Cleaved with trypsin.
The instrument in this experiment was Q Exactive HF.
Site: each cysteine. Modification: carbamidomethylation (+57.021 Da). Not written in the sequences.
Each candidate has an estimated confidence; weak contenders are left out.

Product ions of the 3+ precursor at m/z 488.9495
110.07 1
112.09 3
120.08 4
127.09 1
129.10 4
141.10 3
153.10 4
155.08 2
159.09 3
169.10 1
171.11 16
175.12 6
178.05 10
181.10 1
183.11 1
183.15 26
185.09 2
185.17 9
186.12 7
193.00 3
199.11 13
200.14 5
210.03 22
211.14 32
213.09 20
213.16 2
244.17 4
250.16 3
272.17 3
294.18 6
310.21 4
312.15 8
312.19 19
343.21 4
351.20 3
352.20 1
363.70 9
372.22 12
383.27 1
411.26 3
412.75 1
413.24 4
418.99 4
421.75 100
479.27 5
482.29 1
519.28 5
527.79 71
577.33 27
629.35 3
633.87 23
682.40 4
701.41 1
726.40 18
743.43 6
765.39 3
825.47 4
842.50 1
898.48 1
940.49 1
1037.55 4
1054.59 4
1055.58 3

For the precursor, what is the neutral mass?
The neutral mass is 1463.827 Da, from (m/z − 1.00728) × 3.

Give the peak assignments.
175.12 (y1 +R); 272.17 (y2 +P); 343.21 (y3 +A); 743.43 (y6 +PFR); 372.22 (y6++); 842.50 (y7 +V); 421.75 (y7++); 479.27 (y8++ +D); 527.79 (y9++ +P); 577.33 (y10++ +V); 633.87 (y11++ +L); 682.40 (y12++ +P); 199.11 (b2 +TP); 312.19 (b3 +L); 411.26 (b4 +V); 482.29 (y4-NH3); 629.35 (y5-NH3); 726.40 (y6-NH3); 363.70 (y6-NH3++); 825.47 (y7-NH3); 413.24 (y7-NH3++); 940.49 (y8-NH3); 1037.55 (y9-NH3); 519.28 (y9-NH3++); 181.10 (b2-H2O); 294.18 (b3-H2O); 171.11 (a2); 383.27 (a4); 141.10 (AP-CO internal); 169.10 (AP internal); 183.15 (PL-CO internal); 185.09 (PD-CO internal); 185.17 (LV-CO internal); 211.14 (PL internal); 213.09 (PD internal); 213.16 (LV internal); 310.21 (PLV internal); 312.15 (VPD internal); 112.09 (imm. R-NH3); 120.08 (imm. F)

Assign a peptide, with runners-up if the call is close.
TPLVPDVPFRAPR (very strong)

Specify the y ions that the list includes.
y1, y2, y3, y6, y7, y8, y9, y10, y11 and y12.

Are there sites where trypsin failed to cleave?
1, C-terminal to R10.

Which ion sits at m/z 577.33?
m/z 577.33 is identified as y10++, representing the last 10 residues (VPDVPFRAPR), charge 2+.

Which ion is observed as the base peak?
Assignment for m/z 421.75: y7++, i.e. the last 7 residues (VPFRAPR), charge 2+.